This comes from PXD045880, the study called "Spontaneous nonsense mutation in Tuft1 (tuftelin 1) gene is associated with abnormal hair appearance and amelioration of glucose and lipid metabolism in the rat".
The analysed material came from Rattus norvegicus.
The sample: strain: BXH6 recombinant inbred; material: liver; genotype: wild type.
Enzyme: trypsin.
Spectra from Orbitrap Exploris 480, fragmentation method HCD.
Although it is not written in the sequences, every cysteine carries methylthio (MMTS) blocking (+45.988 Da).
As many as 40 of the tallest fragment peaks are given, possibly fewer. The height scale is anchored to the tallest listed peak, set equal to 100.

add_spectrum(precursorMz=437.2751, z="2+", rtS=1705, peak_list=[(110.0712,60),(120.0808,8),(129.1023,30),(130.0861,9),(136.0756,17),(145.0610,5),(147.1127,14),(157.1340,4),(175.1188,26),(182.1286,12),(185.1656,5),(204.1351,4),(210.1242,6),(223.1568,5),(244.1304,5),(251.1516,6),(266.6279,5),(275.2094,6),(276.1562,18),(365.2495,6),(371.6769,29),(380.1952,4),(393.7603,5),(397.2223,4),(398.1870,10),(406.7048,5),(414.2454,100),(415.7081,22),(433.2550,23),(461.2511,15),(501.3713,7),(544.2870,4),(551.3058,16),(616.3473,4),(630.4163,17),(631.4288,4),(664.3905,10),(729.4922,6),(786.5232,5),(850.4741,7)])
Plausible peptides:
1) SGVELLKK [99%]
Modifications: none; Chemical formula: C39H72N10O12; Error: +2.9 ppm; Cleavages seen: 6 of 7
Peak annotations:
y1-H2O+: 129.1023
y1-NH3+: 130.0861
b2+: 145.0610
y1+: 147.1127
b3+: 244.1304
y2+: 275.2094
y6++: 365.2495
y7++: 393.7603
y4+: 501.3713
y5+: 630.4163
y6+: 729.4922
y7+: 786.5232